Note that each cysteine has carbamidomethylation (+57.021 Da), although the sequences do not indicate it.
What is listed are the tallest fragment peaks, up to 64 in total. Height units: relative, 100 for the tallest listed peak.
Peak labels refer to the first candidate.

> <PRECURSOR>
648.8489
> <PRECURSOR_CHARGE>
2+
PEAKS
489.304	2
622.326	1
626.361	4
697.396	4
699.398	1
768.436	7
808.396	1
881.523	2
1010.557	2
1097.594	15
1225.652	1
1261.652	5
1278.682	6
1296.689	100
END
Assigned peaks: 489.304 y3+, 626.361 y4+, 697.396 y5+, 768.436 y6+, 808.396 b8+, 881.523 y7+, 1010.557 y8+, 1097.594 y9+, 1225.652 y10+, 1296.689 precursor+
Top hit: AQSELAAHQK(+86.04)K
Estimated probability: 85%
Elemental formula: C55H93N17O19; Explained intensity: 92%; Bond coverage: 8 of 10; From protein: Proteasome subunit alpha type-1 (Psma1, Q9R1P4); Location: 52-62; Observed mass: 1295.683 Da; Order not fixed by the main ion series: Q9-K11

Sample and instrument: Biological source: Mus musculus. Recorded for this sample: material: kidney. Digest: trypsin. Acquisition was done on timsTOF Pro. Charge deconvolution was applied to those fragments whose charge was readable.